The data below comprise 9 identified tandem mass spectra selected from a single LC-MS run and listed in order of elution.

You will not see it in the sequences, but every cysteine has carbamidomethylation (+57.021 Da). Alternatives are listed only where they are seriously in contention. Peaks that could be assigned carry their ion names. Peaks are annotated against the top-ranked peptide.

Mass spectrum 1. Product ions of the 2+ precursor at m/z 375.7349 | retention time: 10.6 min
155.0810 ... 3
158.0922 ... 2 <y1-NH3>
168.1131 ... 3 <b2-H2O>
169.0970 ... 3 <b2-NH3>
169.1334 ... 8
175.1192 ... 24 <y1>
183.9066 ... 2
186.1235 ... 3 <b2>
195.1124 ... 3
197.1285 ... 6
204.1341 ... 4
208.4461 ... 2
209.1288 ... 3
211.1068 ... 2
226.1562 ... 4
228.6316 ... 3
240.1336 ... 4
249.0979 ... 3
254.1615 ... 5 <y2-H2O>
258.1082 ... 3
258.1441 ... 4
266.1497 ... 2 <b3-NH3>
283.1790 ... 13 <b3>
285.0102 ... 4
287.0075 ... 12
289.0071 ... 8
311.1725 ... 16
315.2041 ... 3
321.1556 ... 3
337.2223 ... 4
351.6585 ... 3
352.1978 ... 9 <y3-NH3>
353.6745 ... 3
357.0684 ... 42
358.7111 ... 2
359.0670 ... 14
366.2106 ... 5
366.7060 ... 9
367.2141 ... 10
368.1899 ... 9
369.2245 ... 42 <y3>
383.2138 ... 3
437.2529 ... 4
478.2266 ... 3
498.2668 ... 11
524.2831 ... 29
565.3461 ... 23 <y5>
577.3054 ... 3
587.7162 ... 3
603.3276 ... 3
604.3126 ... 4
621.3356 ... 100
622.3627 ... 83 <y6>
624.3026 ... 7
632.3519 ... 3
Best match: KGPVPPR
How sure: 98%
Next best: nothing close
Calculated monoisotopic mass: 749.4548 Da; Cleavages seen: 5 of 6; Measured neutral mass: 749.455 Da

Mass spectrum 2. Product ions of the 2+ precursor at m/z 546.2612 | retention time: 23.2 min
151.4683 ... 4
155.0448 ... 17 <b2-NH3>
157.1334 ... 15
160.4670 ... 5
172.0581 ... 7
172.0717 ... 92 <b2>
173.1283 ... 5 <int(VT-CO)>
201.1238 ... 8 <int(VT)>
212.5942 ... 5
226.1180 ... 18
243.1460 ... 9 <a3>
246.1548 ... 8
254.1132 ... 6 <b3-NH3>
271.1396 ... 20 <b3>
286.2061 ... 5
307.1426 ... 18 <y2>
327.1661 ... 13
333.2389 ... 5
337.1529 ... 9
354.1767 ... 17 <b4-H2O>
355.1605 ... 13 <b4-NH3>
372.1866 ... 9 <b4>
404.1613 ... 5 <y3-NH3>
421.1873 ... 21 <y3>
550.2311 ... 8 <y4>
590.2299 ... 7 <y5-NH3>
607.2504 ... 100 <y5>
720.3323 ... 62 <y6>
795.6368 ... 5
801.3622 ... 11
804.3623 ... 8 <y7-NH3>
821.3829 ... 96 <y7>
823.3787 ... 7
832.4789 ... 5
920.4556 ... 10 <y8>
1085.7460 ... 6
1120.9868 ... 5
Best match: GNVTIGENCK
How sure: 99%
Next best: nothing close
Calculated monoisotopic mass: 1090.5077 Da; Cleavages seen: 7 of 9; Measured neutral mass: 1090.508 Da

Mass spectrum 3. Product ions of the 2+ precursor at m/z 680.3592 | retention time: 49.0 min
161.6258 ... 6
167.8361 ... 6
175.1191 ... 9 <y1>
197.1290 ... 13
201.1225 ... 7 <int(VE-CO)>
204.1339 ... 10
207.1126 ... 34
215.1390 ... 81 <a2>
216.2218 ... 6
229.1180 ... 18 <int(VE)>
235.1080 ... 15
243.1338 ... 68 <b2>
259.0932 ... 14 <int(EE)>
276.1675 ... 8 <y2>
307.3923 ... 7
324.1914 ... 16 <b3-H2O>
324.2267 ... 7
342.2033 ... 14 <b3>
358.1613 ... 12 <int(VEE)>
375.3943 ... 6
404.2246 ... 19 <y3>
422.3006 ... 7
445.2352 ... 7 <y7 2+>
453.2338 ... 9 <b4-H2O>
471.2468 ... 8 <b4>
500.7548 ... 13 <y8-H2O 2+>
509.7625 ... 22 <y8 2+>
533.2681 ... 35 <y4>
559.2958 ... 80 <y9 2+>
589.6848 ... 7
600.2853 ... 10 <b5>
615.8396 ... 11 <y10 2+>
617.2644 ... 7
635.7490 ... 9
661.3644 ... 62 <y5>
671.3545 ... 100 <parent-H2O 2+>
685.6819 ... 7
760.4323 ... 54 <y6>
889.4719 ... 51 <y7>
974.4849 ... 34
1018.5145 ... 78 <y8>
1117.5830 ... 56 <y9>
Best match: EIVEEVKEQTR
How sure: 99%
Next best: nothing close
Calculated monoisotopic mass: 1358.7042 Da; Cleavages seen: 10 of 10; Measured neutral mass: 1358.704 Da

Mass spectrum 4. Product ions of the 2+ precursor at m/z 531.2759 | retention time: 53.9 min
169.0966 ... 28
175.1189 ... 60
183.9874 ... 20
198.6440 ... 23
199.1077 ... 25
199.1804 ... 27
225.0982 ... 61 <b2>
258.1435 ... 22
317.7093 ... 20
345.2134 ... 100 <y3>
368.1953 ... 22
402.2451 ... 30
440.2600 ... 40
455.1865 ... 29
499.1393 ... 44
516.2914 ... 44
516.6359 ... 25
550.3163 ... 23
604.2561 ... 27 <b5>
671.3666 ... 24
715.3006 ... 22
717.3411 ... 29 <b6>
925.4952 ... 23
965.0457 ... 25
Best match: HSTFMLPTK
How sure: 90%
Next best: nothing close
Calculated monoisotopic mass: 1060.5376 Da; Cleavages seen: 3 of 8; Measured neutral mass: 1060.537 Da

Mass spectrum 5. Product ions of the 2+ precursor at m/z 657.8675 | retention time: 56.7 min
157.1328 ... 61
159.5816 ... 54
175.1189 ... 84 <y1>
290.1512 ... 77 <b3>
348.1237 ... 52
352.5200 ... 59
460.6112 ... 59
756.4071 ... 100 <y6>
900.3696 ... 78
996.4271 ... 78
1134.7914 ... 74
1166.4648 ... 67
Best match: AFALRPQVQER
How sure: 90%
Next best: nothing close
Calculated monoisotopic mass: 1313.7204 Da; Cleavages seen: 3 of 10; Measured neutral mass: 1313.720 Da

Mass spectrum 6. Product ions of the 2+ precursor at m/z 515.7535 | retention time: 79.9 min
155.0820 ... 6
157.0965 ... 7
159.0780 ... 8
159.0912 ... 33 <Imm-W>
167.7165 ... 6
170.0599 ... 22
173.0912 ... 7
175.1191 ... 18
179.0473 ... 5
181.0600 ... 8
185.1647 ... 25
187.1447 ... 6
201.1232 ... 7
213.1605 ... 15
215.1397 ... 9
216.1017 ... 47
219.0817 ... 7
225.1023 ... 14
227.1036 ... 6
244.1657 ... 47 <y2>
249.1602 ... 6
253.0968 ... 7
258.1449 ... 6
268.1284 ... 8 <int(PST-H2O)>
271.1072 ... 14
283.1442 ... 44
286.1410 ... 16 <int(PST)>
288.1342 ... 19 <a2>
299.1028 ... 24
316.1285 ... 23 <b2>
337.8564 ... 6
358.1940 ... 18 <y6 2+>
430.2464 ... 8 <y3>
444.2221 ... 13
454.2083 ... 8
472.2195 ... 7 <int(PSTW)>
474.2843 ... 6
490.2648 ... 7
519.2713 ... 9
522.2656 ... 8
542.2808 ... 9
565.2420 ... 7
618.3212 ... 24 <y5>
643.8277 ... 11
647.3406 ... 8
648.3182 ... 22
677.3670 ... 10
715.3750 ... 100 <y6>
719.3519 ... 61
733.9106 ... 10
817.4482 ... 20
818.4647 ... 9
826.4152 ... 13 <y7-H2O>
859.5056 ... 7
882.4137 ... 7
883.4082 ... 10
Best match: WEPSTWPK
How sure: 98%
Next best: nothing close
Calculated monoisotopic mass: 1029.4920 Da; Cleavages seen: 4 of 7; Measured neutral mass: 1029.492 Da

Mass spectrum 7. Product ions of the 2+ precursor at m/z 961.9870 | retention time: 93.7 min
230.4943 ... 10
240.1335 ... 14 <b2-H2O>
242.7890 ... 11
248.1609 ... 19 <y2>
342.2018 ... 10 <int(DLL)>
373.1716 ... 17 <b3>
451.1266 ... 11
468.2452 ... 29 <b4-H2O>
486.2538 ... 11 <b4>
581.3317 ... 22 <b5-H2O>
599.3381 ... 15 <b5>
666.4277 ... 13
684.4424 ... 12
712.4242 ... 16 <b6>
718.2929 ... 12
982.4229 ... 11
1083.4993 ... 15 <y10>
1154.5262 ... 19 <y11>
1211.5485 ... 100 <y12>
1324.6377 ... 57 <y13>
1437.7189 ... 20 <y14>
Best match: EKDLLIGATTENAGFDTK
How sure: 90%
Next best: nothing close
Calculated monoisotopic mass: 1921.9633 Da; Cleavages seen: 7 of 17; Measured neutral mass: 1921.959 Da

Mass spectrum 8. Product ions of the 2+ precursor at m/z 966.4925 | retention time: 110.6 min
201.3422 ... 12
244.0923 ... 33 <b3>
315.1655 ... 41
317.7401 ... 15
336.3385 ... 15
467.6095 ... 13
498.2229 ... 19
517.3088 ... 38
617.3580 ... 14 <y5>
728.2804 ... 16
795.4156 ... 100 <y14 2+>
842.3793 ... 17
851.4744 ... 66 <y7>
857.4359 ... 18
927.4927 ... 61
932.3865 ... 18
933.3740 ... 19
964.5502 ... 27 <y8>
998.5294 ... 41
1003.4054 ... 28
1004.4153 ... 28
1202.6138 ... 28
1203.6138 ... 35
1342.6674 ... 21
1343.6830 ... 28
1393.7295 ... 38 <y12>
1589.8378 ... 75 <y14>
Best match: GEGVPVGEDQLPHIELSR
How sure: 90%
Next best: nothing close
Calculated monoisotopic mass: 1930.9749 Da; Cleavages seen: 6 of 17; Measured neutral mass: 1930.970 Da

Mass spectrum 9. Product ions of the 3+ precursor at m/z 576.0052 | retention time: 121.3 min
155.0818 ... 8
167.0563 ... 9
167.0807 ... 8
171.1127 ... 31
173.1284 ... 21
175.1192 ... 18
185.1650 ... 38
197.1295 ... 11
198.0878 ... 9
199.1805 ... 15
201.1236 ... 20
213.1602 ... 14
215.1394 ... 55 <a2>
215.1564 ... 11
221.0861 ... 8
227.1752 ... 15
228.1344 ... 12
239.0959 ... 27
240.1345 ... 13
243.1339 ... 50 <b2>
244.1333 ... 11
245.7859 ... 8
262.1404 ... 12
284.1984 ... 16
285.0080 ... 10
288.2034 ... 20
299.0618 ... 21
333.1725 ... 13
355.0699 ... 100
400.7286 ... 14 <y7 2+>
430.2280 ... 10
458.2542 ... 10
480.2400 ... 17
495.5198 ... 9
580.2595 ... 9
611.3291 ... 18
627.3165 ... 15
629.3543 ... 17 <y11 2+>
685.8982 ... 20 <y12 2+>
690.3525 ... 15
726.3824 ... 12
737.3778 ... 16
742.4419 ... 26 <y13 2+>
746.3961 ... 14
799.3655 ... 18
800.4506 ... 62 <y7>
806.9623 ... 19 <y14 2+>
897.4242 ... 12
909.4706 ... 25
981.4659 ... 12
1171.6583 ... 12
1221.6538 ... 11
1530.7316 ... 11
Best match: IEILSEKLPLSNELK
How sure: 90%
Next best: nothing close
Calculated monoisotopic mass: 1724.9924 Da; Cleavages seen: 5 of 14; Measured neutral mass: 1724.994 Da

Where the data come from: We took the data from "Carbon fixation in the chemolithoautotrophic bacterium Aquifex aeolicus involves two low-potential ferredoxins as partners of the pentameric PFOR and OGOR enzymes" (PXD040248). The sample analysed here came from Aquifex aeolicus. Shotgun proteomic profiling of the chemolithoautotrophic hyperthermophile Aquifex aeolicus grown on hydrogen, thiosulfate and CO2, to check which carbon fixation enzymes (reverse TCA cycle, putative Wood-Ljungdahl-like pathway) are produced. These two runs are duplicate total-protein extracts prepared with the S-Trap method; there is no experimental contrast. The sample: strain: VF5; material: cells; medium: SME mineral medium with H2/CO2 and thiosulfate; time: late exponential phase; extract: soluble fraction. Peptides were produced with trypsin as the protease. Mass spectrometer: Q Exactive. Fragmentation method: HCD.